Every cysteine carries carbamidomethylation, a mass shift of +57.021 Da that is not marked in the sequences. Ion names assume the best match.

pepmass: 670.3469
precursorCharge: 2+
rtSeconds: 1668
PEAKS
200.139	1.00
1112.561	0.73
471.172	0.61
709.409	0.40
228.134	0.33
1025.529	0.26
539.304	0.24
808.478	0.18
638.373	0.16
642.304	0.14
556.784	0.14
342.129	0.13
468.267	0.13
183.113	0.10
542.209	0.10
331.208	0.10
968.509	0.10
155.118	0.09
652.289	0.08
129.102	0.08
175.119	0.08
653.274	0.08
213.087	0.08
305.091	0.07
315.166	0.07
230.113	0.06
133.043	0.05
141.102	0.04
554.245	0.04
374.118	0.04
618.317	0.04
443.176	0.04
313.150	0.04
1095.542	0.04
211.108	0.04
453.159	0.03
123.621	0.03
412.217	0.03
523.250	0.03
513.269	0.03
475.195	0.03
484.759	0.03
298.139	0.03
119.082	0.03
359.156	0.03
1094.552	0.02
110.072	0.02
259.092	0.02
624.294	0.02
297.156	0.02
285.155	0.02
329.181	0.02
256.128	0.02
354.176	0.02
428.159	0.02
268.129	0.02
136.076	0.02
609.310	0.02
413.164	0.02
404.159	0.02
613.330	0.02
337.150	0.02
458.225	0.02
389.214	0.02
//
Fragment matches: y1 +R at 175.119, y3 +GV at 331.208, y4 +H at 468.267, y5 +A at 539.304, y6 +V at 638.373, y7 +A at 709.409, y8 +V at 808.478, y9 +C at 968.509, y9^2+ at 484.759, y10 +G at 1025.529, y10^2+ at 513.269, y11 +S at 1112.561, y11^2+ at 556.784, y12^2+ +I at 613.330, b2 +NI at 228.134, b3 +S at 315.166, y11-H2O at 1094.552, y11-NH3 at 1095.542, b2-NH3 at 211.108, b3-H2O at 297.156, b3-NH3 at 298.139, b4-H2O at 354.176, a2 at 200.139, SGC internal at 305.091, SGCV internal at 404.159, H immonium at 110.072, C(cam) immonium at 133.043
Ranked matches:
1. NISGCVAVAHGVR - 0.99
Mods: only the fixed ones | Elemental formula: C55H94N20O17S | Error: -2.5 ppm | Intensity explained: 66% | Backbone bonds with an ion: 11 of 12 | Precursor neutral mass: 1338.679 Da

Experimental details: The sample derives from Moorella thermoacetica ATCC 39073. The study asks how sporulation temperature affects the structure and protein composition of Moorella thermoacetica spores. Spores were produced at the optimal (55 °C) or low-limit (45 °C) temperature, and total spore protein extracts were compared by label-free shotgun proteomics on three biological replicates per temperature. The sample: strain: ATCC 39073; material: spores; treatment: sporulation at 55 °C; medium: meat liver agar; extract: total spore protein extract. The sample was digested using trypsin. MS2 spectra: HCD, acquired on Exactive Plus.